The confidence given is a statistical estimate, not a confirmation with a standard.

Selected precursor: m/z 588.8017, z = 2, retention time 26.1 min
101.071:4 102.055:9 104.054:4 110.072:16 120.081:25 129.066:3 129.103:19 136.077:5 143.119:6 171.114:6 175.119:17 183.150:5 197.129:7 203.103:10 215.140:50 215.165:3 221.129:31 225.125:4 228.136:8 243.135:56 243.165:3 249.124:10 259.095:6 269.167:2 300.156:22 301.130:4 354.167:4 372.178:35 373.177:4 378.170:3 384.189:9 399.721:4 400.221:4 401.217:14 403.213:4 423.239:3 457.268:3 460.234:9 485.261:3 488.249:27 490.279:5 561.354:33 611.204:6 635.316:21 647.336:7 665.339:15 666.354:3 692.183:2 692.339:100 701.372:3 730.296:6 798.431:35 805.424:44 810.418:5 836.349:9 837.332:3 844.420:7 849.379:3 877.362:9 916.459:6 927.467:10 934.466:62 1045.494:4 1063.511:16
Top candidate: LEELGFSPER, 0.99
Monoisotopic mass: 1175.5823 Da
Mass error: +5.6 ppm
Intensity explained: 63%
Cleavages seen: 8 of 9
Protein match: Heterodisulfide reductase subunit F (GFC01_12495, A0A6N7IV98)
Neutral mass: 1175.589 Da
Termini: one end was not made by the enzyme
Stretches of unproven order: P8-E9
Ions assigned: 692.339 y6, 934.466 y8, 243.135 b2, 215.140 a2, 805.424 y7, 372.178 b3, 488.249 y4, 120.081 immonium F, 300.156 int. ELG, 635.316 y5, 175.119 y1, 1063.511 y9, 401.217 y3, 102.055 immonium E, 384.189 y3-17, 143.119 int. LG-28, 916.459 y8-18, 259.095 int. EE, 171.114 int. LG, 354.167 b3-18, 1045.494 y9-18, 403.213 y7^2, 225.125 b2-18, 485.261 b4, 457.268 a4

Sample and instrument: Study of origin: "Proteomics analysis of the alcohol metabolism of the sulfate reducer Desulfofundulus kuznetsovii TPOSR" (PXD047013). The biological material was derived from Desulfofundulus sp. TPOSR. Recorded for this sample: strain: TPOSR (DSM 110707); genome: GCF_011393055.1; material: cells; treatment: lactate (20 mM) as electron donor; time: mid-exponential phase. Proteins were subjected to digestion with trypsin. Run on Orbitrap Exploris 480, fragmented with HCD.